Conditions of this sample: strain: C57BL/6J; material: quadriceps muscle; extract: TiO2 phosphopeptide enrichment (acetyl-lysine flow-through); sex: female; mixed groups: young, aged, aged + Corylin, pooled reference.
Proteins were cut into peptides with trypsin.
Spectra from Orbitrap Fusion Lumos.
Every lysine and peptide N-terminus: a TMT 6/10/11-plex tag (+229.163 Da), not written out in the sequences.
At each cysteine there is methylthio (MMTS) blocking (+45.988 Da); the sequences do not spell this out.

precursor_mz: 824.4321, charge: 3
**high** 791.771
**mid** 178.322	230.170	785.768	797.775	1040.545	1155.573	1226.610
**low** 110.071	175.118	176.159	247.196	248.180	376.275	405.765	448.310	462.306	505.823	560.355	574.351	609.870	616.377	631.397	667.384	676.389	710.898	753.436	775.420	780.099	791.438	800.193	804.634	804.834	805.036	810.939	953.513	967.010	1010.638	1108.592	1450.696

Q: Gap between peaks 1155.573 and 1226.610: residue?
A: That is a gap of 71.037, so it matches alanine (A) (residue mass 71.037).

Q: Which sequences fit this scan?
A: KGPS(ph)LSHADSEAHSLVAAR
Confidence in the match: almost certain, 99%

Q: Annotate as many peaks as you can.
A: 791.77: precursor-H3PO4 3+; 230.17: intact tag; 1040.55: y10; 1226.61: y12; 1155.57: y11; 667.38: b9-H3PO4 2+; 175.12: y1; 405.77: b4-H3PO4 2+; 110.07: H immonium; 574.35: b7-H3PO4 2+; 616.38: y6; 609.87: b8-H3PO4 2+; 753.44: y7; 810.94: b12-H3PO4 2+; 462.31: b5-H3PO4 2+; 505.82: b6-H3PO4 2+; 775.42: b11-H3PO4 2+; 1010.64: b6-H3PO4; 710.90: b10-H3PO4 2+; 953.51: y9; 1450.70: y14

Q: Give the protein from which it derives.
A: Nitric oxide synthase 1 (Nos1, F8WGF2), residues 850 to 868.

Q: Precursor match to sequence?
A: Since the calculated m/z is 824.4318, the error works out to +0.4 ppm.

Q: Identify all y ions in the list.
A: y1, y6, y7, y9, y10, y11, y12 and y14.

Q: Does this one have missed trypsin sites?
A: Yes: after K1 (1 in all).